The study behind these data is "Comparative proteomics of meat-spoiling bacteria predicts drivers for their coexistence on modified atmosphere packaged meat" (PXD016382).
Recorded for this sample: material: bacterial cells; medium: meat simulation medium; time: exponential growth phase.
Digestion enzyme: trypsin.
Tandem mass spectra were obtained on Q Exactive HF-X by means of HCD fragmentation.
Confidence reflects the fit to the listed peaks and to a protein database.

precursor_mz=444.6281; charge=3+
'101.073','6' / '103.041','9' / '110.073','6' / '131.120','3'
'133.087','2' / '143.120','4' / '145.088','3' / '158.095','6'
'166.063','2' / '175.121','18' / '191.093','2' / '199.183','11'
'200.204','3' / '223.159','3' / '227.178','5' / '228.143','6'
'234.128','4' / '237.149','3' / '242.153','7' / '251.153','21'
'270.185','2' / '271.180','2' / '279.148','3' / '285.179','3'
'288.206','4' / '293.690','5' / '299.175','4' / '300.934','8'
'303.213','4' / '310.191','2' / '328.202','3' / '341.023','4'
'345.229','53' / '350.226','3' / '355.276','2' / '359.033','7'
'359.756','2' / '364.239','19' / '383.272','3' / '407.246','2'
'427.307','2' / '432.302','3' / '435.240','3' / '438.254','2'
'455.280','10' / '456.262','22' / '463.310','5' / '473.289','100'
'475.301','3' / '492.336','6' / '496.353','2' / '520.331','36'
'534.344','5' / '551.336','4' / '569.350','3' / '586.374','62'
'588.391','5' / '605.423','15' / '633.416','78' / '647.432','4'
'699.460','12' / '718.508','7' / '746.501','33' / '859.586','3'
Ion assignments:
y1 +R 175.121
y2 +L 288.206
y3 +G 345.229
y4 +Q 473.289
y4^2+ 237.149
y5 +L 586.374
y5^2+ 293.690
y6 +L 699.460
b2 +LH 251.153
b3 +L 364.239
b4 +V 463.310
b5 +G 520.331
b6 +I 633.416
b7 +L 746.501
b8 +L 859.586
y1-NH3 158.095
y2-NH3 271.180
y3-NH3 328.202
y4-H2O 455.280
y4-NH3 456.262
y5-NH3 569.350
y5-NH3^2+ 285.179
a2 223.159
a5 492.336
a6 605.423
a7 718.508
int. IL-CO 199.183
int. IL 227.178
int. LQ 242.153
int. LVG 270.185
int. LQG 299.175
int. HLV 350.226
int. LVGI 383.272
int. HLVG 407.246
immonium Q 101.073
immonium H 110.073
Top hit: LHLVGILLQGLR, probability 99%
PTMs: none
Monoisotopic mass: 1330.8449 Da
Error: +13.2 ppm
Explained intensity: 85%
Cleavages seen: 10 of 11
Precursor neutral mass: 1330.862 Da
Residues the ladder does not order: L1-H2